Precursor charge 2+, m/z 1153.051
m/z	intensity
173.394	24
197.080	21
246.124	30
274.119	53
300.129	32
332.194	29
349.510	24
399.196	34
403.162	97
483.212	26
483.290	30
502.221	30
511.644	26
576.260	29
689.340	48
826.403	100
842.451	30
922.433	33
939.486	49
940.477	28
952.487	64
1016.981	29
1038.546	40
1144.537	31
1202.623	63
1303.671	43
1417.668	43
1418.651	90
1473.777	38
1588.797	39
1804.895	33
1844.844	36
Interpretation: SWEVSEDGLTYVIHLDENAK
Match confidence: 99%
Modifications: none
Theoretical neutral mass: 2304.0910 Da
Explained intensity: 43%
Backbone bonds with an ion: 10 of 19
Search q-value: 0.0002
From protein: ABC transporter, substrate-binding protein, family 5 (CLOSTASPAR_00787, C0CUY6)
Protein's organism: [Clostridium] asparagiforme
Neutral mass: 2304.087 Da
Residues whose order the peaks leave open: S1-W2, S5-Y11, N18-K20
Interpreted peaks:
173.394	24	?
197.080	21	?
246.124	30	a2
274.119	53	b2
300.129	32	?
332.194	29	y3
349.510	24	?
399.196	34	?
403.162	97	b3
483.212	26	?
483.290	30	?
502.221	30	b4
511.644	26	?
576.260	29	y5
689.340	48	y6
826.403	100	y7
842.451	30	?
922.433	33	?
939.486	49	y8
940.477	28	?
952.487	64	?
1016.981	29	?
1038.546	40	y9
1144.537	31	p-NH3(2+)
1202.623	63	?
1303.671	43	?
1417.668	43	?
1418.651	90	?
1473.777	38	?
1588.797	39	?
1804.895	33	?
1844.844	36	b16

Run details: The sample: material: cell lysate; treatment: vehicle (DMSO); time: 4 h. Enzymatic digestion was performed using trypsin. Data acquired on Orbitrap Fusion.